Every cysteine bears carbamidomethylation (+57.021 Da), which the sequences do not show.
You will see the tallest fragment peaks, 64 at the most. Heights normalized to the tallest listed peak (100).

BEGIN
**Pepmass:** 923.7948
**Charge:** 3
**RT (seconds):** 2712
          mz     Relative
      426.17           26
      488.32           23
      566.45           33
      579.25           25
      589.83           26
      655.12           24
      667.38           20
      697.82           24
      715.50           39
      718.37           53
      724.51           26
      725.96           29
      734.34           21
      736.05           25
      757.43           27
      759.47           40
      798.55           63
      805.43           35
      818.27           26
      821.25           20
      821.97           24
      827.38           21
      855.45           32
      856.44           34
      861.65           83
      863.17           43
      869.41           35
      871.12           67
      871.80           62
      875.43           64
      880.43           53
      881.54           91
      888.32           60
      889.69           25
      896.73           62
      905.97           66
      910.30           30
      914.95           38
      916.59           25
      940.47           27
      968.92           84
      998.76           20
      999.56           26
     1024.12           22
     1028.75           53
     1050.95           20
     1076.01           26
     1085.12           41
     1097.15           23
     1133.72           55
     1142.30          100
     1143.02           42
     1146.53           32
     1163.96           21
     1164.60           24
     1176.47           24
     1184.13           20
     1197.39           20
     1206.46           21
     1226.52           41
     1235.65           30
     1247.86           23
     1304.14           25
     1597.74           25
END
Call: STLGKNISIDVCSECHPFYTGKQK (weak); alternatively STLGKNLSIDVCSECHPFYTGKQK (very weak); alternatively STIGKNISLDVCSECHPFYTGKQK (very weak); alternatively STLGKNLSLDVCSECHPFYTGKQK (very weak)
The sequence fits with Ile and with Leu.
Fragment annotation (best match): 724.51 [y6] | 871.12 [y14++] | 871.80 [y7] | 875.43 [b23+++] | 914.95 [b9] | 968.92 [y8] | 1028.75 [y17++] | 1085.12 [y18++] | 1142.30 [y19++] | 1197.39 [y20-H2O++] | 1206.46 [y20++] | 1247.86 [y10-H2O]

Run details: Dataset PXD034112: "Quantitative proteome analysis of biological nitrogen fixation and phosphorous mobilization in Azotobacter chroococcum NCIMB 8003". Cells washed in phosphate buffer, sonicated, proteins precipitated with 2D Clean-Up kit, resuspended in urea buffer; label-free LC-MS/MS on Orbitrap Fusion. Conditions of this sample: organism: Azotobacter chroococcum; strain: NCIMB 8003; material: cells. Proteins were cut into peptides with trypsin. The peptide ions were fragmented by CID; the mass spectrometer was Orbitrap Fusion. MS2 resolution: low (0.5 m/z tolerance).